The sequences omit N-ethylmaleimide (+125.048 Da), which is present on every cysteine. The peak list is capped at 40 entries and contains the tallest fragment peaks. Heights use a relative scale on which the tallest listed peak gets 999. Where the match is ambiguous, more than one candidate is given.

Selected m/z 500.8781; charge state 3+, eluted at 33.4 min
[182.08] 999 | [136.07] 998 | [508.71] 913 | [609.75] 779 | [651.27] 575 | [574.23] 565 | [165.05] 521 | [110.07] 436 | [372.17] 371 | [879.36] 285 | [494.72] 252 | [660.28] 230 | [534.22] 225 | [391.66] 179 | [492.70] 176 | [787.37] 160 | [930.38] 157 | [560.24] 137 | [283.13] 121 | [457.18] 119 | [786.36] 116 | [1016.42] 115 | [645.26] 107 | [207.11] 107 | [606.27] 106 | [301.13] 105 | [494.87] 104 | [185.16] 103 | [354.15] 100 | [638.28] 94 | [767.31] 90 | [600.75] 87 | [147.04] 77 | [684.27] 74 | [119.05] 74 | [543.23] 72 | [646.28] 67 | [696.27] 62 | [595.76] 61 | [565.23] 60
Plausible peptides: {"AYHYAGTDHMATY": "99%"}
Molecular formula: C67H89N17O21S; Calculated mass: 1499.6140 Da; Explained intensity: 70%; Bond coverage: 7 of 12; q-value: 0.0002; Neutral mass: 1499.612 Da; Order not fixed by the main ion series: A1-H3, Y4-A5, G6-D8
Peak annotations: 110.07 imm(H); 136.07 imm(Y); 182.08 y1; 207.11 a2; 283.13 y2; 301.13 internal YH; 354.15 b3-H2O; 372.17 b3; 494.87 p-H2O³⁺; 508.71 b9²⁺; 574.23 b10²⁺; 600.75 b11-H2O²⁺; 606.27 b5; 609.75 b11²⁺; 651.27 b12-H2O²⁺; 660.28 b12²⁺; 879.36 b8; 1016.42 b9

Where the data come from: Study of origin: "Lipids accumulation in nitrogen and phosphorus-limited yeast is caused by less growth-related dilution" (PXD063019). Organisms in this study: Yarrowia lipolytica and Rhodotorula toruloides. Conditions of this sample: strain: IFO0880; material: cells; method: label-free data-dependent acquisition, Orbitrap Fusion Lumos. Proteolysis was carried out with trypsin. Fragmentation used: HCD.